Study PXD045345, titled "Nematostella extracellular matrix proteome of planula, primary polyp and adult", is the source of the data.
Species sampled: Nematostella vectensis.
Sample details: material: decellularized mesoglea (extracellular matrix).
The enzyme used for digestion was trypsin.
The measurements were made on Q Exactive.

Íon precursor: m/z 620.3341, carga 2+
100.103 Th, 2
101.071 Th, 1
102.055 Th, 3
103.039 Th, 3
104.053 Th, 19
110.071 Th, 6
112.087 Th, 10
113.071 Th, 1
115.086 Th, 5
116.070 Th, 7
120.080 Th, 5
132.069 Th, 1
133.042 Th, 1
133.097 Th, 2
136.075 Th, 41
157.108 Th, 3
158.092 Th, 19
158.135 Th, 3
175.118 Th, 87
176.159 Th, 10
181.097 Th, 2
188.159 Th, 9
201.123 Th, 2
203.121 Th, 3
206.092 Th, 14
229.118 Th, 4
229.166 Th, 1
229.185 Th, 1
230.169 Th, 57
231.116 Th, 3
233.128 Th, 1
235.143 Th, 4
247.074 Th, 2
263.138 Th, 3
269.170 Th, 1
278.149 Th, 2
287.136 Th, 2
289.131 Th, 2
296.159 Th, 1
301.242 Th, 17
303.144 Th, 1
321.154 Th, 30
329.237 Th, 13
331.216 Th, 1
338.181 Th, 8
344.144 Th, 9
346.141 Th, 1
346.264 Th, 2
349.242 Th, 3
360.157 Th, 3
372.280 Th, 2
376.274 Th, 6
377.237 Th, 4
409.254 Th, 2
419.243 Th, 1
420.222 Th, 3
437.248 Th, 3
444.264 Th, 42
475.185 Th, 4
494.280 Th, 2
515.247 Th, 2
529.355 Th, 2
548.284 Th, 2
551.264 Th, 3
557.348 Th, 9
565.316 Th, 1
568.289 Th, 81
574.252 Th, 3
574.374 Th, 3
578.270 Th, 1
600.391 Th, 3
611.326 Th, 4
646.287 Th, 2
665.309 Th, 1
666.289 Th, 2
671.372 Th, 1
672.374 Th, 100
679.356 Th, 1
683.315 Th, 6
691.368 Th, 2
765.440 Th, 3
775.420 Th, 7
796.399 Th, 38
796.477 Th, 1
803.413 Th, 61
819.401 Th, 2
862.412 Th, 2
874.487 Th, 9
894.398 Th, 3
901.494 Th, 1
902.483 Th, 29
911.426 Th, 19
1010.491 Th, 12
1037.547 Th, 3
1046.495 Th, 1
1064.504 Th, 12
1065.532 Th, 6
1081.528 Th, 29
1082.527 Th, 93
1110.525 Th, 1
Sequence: [+229.1629]-VDLDMVYR (confidence 99%)
Chemical formula: C52[13C]4H91N12[15N]O16S; Matched intensity: 72%; Bonds covered: 7 of 7; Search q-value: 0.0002; Protein match: phenylalanine--tRNA ligase (NEMVEDRAFT_v1g172762, A7SP79); Taxon: Nematostella vectensis; Neutral mass: 1238.654 Da; Order not fixed by the main ion series: none
What each peak is:
mz,ion
104.053,imm. M
112.087,imm. R-NH3
136.075,imm. Y
157.108,y_1-H2O
158.092,y_1-NH3
175.118,y_1
201.123,int DL-CO
203.121,int MV-CO
229.118,int DL
230.169,intact tag
231.116,int MV
235.143,int VY-CO
247.074,int DM
263.138,int VY
301.242,a_1
321.154,y_2-NH3
329.237,b_1
338.181,y_2
344.144,int DLD
346.141,int DMV
360.157,int LDM
420.222,y_3-NH3
437.248,y_3
444.264,b_2
475.185,int DLDM
529.355,a_3
551.264,y_4-NH3
557.348,b_3
568.289,y_4
611.326,prec-H2O²⁺
665.309,y_5-H2O
666.289,y_5-NH3
672.374,b_4
683.315,y_5
775.420,a_5
796.399,y_6
803.413,b_5
874.487,a_6
894.398,y_7-NH3
902.483,b_6
911.426,y_7